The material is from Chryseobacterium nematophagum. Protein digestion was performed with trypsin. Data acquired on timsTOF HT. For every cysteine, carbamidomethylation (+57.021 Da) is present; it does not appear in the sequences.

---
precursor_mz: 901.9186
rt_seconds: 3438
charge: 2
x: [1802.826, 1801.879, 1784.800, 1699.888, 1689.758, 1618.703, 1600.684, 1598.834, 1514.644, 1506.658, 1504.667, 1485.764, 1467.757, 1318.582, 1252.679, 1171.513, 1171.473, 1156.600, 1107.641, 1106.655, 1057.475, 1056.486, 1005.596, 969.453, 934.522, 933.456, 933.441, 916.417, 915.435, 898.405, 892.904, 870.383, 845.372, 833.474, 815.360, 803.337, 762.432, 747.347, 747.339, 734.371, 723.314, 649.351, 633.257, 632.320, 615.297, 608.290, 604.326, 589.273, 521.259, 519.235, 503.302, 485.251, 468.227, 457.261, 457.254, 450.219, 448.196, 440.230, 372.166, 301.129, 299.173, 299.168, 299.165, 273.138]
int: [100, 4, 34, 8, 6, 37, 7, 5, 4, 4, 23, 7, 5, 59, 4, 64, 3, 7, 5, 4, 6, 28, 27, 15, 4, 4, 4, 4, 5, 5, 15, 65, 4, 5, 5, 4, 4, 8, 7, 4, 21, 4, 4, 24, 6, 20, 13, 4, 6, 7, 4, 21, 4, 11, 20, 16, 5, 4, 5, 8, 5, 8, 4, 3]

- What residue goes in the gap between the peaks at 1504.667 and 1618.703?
  The two peaks differ by 114.036; this matches asparagine (N), residue mass 114.043.

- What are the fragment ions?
  * 450.22 = y(4)
* 521.26 = y(5)
* 608.29 = y(6)
* 723.31 = y(7)
* 870.38 = y(8)
* 969.45 = y(9)
* 1056.49 = y(10)
* 1171.51 = y(11)
* 1318.58 = y(12)
* 1504.67 = y(13)
* 1618.70 = y(14)
* 845.37 = y(15)++
* 299.17 = b(3)
* 485.25 = b(4)
* 632.32 = b(5)
* 747.35 = b(6)
* 933.44 = b(8)
* 1600.68 = y(14)-H2O
* 468.23 = b(4)-NH3
* 615.30 = b(5)-NH3
* 915.44 = b(8)-H2O
* 916.42 = b(8)-NH3
* 457.25 = a(4)
* 604.33 = a(5)
* 892.90 = precursor-H2O++
* 1802.83 = precursor
* 301.13 = int. NW
* 372.17 = int. ANW
* 448.20 = int. NWF
* 519.24 = int. ANWF

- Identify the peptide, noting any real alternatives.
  {"IANWFDSVFDSASESK": 0.99}
Further peaks fit a co-eluting peptide: SIYQPNKPIDISELTPGTYILTIK/3 at m/z 902.17, with y(9) 1005.60, b(10) 1156.60, b(13) 1485.76, b(14) 1598.83, b(15) 1699.89